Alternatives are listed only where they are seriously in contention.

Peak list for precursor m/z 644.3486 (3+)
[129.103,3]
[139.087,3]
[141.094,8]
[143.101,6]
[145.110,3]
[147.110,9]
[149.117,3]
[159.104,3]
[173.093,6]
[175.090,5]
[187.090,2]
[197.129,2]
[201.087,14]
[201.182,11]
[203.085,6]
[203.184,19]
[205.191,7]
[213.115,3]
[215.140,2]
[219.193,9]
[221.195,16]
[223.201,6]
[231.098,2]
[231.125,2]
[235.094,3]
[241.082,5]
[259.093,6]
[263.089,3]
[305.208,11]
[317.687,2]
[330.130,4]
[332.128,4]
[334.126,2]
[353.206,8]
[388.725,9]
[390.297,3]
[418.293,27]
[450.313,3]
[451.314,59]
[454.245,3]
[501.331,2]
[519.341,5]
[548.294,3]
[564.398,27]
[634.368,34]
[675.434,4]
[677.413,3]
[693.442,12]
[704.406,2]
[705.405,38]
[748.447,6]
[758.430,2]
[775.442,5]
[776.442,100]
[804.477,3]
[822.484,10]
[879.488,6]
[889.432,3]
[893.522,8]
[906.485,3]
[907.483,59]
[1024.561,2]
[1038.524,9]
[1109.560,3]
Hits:
- (itraq8)-ITDDM(ox)DQVELK(itraq8) [very high, 98%]
Mods: an iTRAQ 8-plex tag on the N-terminus, oxidation on M5 and an iTRAQ 8-plex tag on K11 | Order taken from the database: D4-V8
Peaks accounted for:
451.314  y1
634.368  b3
418.293  b1
564.398  y2
693.442  y3
519.341  b2
675.434  y3-H2O
390.297  a1
501.331  b2-H2O

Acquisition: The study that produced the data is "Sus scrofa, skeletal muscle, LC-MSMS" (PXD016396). Sample: Sus scrofa domesticus. Muscle lysed in SDS/urea buffer with PMSF, reduced with TCEP, alkylated with iodoacetamide, trypsin digested, iTRAQ 8-plex labelled, pooled and fractionated; nano-LC-MS/MS on an Orbitrap instrument. Conditions of this sample: run type: fraction series; strain: Duroc x Landrace x Large White crossbred; material: longissimus dorsi skeletal muscle; multiplexed diets: control (1.31% lysine), lysine deficiency (0.83% lysine), lysine rescue, pooled reference; fraction: 10. The enzyme used for digestion was trypsin. How were the spectra acquired? On Orbitrap Fusion, using HCD.